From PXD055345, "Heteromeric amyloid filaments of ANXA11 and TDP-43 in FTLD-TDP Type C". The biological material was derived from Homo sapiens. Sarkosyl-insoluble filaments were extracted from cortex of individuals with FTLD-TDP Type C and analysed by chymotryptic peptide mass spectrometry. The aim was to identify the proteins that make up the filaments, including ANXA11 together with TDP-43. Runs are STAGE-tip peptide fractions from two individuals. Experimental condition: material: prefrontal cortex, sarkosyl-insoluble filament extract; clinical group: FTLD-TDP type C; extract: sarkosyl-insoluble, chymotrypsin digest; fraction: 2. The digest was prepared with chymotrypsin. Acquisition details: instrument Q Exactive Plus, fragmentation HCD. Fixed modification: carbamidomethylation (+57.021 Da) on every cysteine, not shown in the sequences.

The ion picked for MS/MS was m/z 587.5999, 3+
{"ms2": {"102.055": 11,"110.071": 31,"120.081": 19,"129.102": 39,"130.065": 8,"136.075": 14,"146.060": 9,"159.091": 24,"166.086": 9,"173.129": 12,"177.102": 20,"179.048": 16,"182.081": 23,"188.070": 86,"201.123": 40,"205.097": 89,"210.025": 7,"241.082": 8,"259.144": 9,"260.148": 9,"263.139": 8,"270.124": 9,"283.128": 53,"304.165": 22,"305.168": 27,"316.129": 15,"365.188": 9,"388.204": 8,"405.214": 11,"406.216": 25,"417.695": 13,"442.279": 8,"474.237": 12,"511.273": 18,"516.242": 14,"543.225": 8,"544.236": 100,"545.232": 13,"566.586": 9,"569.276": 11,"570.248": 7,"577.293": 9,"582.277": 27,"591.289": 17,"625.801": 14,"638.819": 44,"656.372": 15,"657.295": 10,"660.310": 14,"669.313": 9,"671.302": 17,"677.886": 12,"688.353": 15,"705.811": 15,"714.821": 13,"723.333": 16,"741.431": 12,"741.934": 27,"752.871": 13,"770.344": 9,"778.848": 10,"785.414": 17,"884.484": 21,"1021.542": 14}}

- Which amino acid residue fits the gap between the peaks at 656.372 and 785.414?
  The gap equals 129.042 and corresponds to glutamate (E), which has a residue mass of 129.043.

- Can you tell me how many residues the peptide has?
  Number of residues: 14.

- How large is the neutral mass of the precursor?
  1759.778 Da, the result of (m/z minus 1.00728) times 3.

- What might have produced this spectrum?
  1. TRIAVDEVHCCSQW (very strong)

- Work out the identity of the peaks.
  102.06: immonium E
110.07: immonium H
159.09: immonium W
205.10: y1
316.13: y2-NH3
442.28: b4
511.27: b9²⁺
591.29: b10²⁺
656.37: b6
671.30: b11²⁺
705.81: b12-H2O²⁺
714.82: b12²⁺
770.34: b13-NH3²⁺
778.85: b13²⁺
785.41: b7
884.48: b8
1021.54: b9